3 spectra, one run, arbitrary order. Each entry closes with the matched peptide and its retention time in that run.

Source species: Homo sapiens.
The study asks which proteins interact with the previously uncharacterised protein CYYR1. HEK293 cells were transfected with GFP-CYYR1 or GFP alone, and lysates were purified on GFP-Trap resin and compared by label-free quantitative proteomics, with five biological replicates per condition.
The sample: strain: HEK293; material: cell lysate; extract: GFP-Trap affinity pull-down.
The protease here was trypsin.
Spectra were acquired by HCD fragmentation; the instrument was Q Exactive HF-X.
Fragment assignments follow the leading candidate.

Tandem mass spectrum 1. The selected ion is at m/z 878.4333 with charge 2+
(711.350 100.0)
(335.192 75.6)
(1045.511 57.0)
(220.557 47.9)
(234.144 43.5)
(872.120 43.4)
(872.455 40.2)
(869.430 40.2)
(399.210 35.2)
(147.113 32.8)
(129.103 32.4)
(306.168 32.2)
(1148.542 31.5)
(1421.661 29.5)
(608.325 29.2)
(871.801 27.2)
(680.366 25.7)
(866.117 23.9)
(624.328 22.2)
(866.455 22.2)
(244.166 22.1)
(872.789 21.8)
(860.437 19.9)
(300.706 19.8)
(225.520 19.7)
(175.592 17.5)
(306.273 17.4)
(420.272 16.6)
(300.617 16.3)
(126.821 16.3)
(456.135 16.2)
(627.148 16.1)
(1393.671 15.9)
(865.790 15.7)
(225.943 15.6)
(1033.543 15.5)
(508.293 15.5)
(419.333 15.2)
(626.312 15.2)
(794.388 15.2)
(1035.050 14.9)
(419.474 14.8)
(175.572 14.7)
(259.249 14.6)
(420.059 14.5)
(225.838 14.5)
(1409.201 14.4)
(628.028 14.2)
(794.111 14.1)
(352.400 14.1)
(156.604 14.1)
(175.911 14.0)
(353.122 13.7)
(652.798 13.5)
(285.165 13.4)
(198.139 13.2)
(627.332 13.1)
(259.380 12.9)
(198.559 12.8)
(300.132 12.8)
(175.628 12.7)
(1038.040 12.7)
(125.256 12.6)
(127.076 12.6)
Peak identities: 129.103 y1-H2O, 147.113 y1, 234.144 y2, 285.165 b2, 335.192 y3, 399.210 b3, 608.325 y6, 624.328 b5, 652.798 b12-H2O^2, 711.350 b6, 869.430 precursor-H2O^2, 1045.511 y10, 1148.542 b10, 1393.671 a13, 1421.661 b13
Call: RQNPQSPPQDSSVTSK (99%)
Elution time: 19.6 minutes

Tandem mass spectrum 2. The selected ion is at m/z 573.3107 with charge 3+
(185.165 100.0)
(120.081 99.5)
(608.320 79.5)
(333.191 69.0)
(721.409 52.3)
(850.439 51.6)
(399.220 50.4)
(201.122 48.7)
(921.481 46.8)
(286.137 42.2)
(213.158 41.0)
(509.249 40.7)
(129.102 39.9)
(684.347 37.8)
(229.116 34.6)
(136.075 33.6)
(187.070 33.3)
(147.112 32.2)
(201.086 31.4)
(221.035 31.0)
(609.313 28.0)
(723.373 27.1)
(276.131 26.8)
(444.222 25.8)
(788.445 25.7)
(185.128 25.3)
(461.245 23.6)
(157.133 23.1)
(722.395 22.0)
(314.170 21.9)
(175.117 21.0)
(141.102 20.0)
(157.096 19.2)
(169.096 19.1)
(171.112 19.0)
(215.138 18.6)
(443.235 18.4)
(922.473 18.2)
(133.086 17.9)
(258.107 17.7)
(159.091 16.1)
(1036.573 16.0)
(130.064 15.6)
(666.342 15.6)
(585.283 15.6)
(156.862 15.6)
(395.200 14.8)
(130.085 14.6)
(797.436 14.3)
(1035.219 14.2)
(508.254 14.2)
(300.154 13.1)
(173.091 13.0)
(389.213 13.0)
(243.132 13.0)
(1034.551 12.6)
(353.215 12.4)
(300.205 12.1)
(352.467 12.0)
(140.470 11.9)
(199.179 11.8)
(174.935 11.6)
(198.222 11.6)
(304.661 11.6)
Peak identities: 120.081 imm(F), 129.102 y1-H2O, 130.085 y1-NH3, 147.112 y1, 157.096 VG internal, 157.133 LA-CO internal, 159.091 imm(W), 173.091 AE-CO internal, 185.128 LA internal, 185.165 a2, 187.070 GE internal, 201.086 AE internal, 201.122 EV-CO internal, 213.158 b2, 215.138 EL-CO internal, 229.116 EV internal, 243.132 EL internal, 276.131 FQ internal, 286.137 VGE internal, 300.154 GEL internal, 304.661 y4^2, 314.170 ELA internal, 333.191 y2, 389.213 LFQ internal, 399.220 b4, 443.235 y3-H2O, 444.222 y3-NH3, 461.245 y3, 608.320 y4, 666.342 b7-H2O, 684.347 b7, 721.409 y5, 797.436 b8, 850.439 y6, 921.481 y7, 1034.551 y8
Call: LVGEVGELAELFQWK (99%)
Elution time: 101.5 minutes

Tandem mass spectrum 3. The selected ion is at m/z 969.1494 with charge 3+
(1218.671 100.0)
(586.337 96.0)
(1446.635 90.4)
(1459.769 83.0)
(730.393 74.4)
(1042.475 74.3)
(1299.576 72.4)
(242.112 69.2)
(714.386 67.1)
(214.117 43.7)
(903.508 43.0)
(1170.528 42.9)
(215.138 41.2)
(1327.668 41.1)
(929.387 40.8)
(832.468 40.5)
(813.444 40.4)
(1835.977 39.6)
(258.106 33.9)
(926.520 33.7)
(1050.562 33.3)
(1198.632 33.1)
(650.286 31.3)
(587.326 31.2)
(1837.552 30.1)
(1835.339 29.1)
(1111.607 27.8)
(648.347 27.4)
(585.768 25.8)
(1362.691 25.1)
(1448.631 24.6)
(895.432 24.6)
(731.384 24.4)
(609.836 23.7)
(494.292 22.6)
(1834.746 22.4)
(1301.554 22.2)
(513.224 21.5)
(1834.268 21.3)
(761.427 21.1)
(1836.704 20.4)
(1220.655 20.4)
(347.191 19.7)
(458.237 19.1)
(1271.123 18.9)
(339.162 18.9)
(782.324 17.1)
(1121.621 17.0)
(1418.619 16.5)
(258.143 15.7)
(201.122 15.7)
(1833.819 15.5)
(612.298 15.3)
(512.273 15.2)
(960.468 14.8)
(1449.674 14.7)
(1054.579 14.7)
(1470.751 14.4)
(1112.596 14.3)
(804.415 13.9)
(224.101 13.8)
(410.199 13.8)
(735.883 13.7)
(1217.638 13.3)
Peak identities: 201.122 SI internal, 215.138 b2, 224.101 PGS-H2O internal, 242.112 PGS internal, 258.106 QE internal, 258.143 y2-H2O, 339.162 PGSP internal, 347.191 y3, 410.199 PGSPA internal, 458.237 PAFAA internal, 585.768 b10^2, 609.836 y12^2, 648.347 y6, 650.286 b11^2, 730.393 y15^2, 761.427 y7, 782.324 b7, 832.468 y8, 903.508 y9, 929.387 b8, 1042.475 b9, 1050.562 y10, 1121.621 y11, 1170.528 b10, 1218.671 y12, 1271.123 b24-H2O^2, 1299.576 b11, 1362.691 y14, 1446.635 b12, 1459.769 y15
Call: TLEEGHDFIQEFPGSPAFAALTSIAQ[Deamidated]K (98%)
Elution time: 94.3 minutes